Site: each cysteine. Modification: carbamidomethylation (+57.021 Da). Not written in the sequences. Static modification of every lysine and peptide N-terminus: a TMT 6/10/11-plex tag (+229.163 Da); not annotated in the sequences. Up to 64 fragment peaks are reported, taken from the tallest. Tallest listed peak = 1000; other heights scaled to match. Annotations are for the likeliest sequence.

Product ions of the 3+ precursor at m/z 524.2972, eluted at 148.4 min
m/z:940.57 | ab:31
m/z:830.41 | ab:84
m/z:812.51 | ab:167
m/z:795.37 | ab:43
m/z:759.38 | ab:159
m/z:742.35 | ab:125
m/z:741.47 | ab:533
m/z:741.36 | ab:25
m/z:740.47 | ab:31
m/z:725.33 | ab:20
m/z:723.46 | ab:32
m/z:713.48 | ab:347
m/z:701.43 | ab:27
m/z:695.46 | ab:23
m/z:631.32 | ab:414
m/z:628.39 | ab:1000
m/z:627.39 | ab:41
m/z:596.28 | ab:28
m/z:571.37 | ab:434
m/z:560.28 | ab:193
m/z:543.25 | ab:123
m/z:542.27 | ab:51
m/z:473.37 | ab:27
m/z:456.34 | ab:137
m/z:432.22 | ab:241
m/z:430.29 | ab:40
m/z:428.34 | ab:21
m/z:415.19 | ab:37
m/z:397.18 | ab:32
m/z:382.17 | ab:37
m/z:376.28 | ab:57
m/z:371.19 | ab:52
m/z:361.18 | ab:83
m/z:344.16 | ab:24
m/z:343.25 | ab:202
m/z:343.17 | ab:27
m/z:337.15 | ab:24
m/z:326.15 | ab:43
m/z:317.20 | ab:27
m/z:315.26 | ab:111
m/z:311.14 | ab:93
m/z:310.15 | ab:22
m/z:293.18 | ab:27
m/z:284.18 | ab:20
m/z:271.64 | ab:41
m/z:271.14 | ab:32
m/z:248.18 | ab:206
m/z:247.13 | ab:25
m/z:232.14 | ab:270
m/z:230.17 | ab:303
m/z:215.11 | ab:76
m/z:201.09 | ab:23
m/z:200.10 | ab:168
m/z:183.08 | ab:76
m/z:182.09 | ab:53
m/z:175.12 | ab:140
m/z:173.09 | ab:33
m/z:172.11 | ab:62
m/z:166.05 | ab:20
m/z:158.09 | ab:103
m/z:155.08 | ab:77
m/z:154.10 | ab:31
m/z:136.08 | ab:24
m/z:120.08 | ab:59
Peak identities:
175.12 → y1 +R
232.14 → y2 +G
361.18 → y3 +E
432.22 → y4 +A
560.28 → y5 +Q
631.32 → y6 +A
759.38 → y7 +Q
830.41 → y8 +A
343.25 → b1 +L
456.34 → b2 +L
571.37 → b3 +D
628.39 → b4 +G
741.47 → b5 +L
812.51 → b6 +A
940.57 → b7 +Q
158.09 → y1-17
215.11 → y2-17
343.17 → y3-18
344.16 → y3-17
415.19 → y4-17
542.27 → y5-18
543.25 → y5-17
271.64 → y5-18(2+)
741.36 → y7-18
742.35 → y7-17
371.19 → y7-18(2+)
723.46 → b5-18
315.26 → a1
428.34 → a2
713.48 → a5
172.11 → internal-AQ-28
173.09 → internal-AE-28
183.08 → internal-AE-18
200.10 → internal-AQ
201.09 → internal-AE
271.14 → internal-AQA
230.17 → tag ion
First choice: LLDGLAQAQAEGR [confident]
Chemical formula: C64[13C]4H116N19[15N]O22; Monoisotopic mass: 1569.8678 Da; Precursor mass error: +1.3 ppm; Explained intensity: 84%; Bonds covered: 12 of 12; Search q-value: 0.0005; Protein's organism: Homo sapiens; Precursor neutral mass: 1569.870 Da; Order taken from the database: none

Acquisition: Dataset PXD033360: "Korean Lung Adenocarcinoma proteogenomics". Sample organism: Homo sapiens. Experimental condition: material: lung tissue; clinical group: never-smoker lung adenocarcinoma without EGFR or ALK alteration; extract: tryptic peptides, high-pH reversed-phase fraction, global proteome; fraction: 23. The sample was digested using trypsin. Setup: Q Exactive, HCD.